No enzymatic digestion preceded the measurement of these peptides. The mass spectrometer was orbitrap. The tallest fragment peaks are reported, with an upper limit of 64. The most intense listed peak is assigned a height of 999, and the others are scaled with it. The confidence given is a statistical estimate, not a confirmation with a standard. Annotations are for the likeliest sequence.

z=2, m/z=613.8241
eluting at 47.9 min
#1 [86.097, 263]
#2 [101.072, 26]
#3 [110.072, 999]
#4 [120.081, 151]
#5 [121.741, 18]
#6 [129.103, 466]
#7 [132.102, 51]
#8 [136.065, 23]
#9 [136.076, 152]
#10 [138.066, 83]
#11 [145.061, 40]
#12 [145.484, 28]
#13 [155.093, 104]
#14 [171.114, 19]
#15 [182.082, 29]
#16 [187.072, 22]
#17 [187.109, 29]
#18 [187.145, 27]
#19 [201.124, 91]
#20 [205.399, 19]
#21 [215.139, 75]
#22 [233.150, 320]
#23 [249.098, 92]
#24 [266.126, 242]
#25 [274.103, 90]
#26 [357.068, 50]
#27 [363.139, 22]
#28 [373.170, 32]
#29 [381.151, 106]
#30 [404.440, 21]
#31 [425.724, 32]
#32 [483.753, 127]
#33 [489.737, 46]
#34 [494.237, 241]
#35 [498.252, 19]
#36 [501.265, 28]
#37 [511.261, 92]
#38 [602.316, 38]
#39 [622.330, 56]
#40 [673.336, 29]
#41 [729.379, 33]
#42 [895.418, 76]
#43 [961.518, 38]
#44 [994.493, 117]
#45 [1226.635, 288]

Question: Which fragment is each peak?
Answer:
132.102  y1 +L
233.150  y2 +T
961.518  y9
266.126  b2 +HQ
381.151  b3 +D
494.237  b4 +L
622.330  b5 +K
895.418  b8 +SGE
994.493  b9 +V
215.139  y2-H2O
249.098  b2-NH3
363.139  b3-H2O
1226.635  precursor
145.061  internal SG
187.072  internal GE
201.124  internal VT
274.103  internal SGE
373.170  internal SGEV
86.097  immonium L/I
101.072  immonium Q
110.072  immonium H

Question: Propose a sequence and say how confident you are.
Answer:
  HQDLKSGEVTL: 99%

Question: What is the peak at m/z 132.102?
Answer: m/z 132.102 is assigned as y1, that is, the last residue (L), charge 1+.

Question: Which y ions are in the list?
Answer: y1, y2 and y9.